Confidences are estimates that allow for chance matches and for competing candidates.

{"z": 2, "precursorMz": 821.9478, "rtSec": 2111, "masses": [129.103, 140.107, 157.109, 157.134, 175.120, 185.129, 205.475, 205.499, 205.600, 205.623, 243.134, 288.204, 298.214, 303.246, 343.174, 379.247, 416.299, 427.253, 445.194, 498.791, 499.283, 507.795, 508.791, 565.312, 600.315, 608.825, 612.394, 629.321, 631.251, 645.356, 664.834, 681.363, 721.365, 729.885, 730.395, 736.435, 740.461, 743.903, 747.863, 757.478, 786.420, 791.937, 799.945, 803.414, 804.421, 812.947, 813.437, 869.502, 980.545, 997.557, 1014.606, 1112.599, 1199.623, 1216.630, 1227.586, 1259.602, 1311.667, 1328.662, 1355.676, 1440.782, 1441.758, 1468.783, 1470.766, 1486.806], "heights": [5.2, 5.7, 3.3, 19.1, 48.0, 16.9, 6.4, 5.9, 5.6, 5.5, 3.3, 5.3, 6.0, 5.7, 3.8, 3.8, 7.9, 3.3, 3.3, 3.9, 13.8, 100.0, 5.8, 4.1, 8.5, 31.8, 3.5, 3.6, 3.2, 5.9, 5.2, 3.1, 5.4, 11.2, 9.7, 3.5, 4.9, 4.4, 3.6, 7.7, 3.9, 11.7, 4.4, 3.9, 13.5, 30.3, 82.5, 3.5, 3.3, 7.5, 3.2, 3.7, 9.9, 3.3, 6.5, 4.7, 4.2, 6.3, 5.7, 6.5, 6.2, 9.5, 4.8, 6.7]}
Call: AIIESDQEQGRKLR 99%
Modified residues: none | Matched intensity: 77% | Bonds covered: 10 of 13 | Species: Homo sapiens | Measured neutral mass: 1641.881 Da | Residues the ladder does not order: Q7-E8, Q9-R11
Fragment assignments:
y1 +R	175.120
y2 +L	288.204
y3 +K	416.299
y6 +QGR	757.478
y8^2 +QE	507.795
y9^2 +D	565.312
y10 +S	1216.630
y10^2	608.825
y12^2 +IE	729.885
y13^2 +I	786.420
b2 +AI	185.129
b3 +I	298.214
b4 +E	427.253
b6 +SD	629.321
b11	1227.586
b12 +K	1355.676
b13 +L	1468.783
y1-18	157.109
y5-17	612.394
y6-17	740.461
y7-17	869.502
y8-17	997.557
y8-18^2	498.791
y8-17^2	499.283
y9-17	1112.599
y10-17	1199.623
y10-17^2	600.315
y11-17	1328.662
y11-17^2	664.834
y12-18	1440.782
y12-17	1441.758
y12-17^2	721.365
a2	157.134
precursor-18^2	812.947
precursor-17^2	813.437
internal IE	243.134
internal IESD	445.194

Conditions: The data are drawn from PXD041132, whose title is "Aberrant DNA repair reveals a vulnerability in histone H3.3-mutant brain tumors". The sample comes from Homo sapiens. Experimental condition: strain: U2OS; material: cells (histone gel bands from total extract). Digest: trypsin. Note that the data were acquired on Q Exactive HF with HCD fragmentation.